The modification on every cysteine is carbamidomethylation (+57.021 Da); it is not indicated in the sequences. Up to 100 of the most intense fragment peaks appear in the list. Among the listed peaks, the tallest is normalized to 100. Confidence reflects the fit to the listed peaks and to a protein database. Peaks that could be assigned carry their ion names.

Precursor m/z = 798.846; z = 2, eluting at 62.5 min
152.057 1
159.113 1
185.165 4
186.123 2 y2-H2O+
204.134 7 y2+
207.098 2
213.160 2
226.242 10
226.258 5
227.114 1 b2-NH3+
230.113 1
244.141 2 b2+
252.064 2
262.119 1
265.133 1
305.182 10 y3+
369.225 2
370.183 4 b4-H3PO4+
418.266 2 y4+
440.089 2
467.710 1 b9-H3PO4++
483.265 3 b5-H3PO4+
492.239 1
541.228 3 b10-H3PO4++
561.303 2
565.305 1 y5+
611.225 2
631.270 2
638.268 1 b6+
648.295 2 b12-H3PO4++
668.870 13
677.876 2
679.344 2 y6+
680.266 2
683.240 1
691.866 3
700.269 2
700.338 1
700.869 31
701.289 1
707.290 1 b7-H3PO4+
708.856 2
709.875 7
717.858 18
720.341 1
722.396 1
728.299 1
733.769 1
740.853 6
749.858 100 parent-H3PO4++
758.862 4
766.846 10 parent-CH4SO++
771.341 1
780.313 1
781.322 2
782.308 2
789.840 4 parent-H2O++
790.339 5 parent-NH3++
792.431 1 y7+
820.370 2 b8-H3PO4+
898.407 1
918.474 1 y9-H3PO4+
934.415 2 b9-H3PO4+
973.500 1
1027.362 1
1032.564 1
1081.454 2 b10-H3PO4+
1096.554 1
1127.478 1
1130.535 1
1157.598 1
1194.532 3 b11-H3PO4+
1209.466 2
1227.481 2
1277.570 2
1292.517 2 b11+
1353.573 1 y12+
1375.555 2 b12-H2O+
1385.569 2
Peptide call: SRGS(ph)LGS(ph)LNM(ox)ITGK
Confidence in the match: fairly confident
PTMs: phosphorylation on S4, phosphorylation on S7 and oxidation on M10
Formula: C58H107N19O27P2S
Calculated monoisotopic mass: 1595.6780 Da
Backbone bonds with an ion: 8 of 13
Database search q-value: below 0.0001
Neutral mass: 1595.677 Da
Order taken from the database: S1-R2, G3-G6, G13-K14

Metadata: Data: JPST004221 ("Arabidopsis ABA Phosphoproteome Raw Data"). Sample: Arabidopsis thaliana. enzyme=trypsin. Peptides were fragmented with HCD and the spectra were recorded on Q Exactive.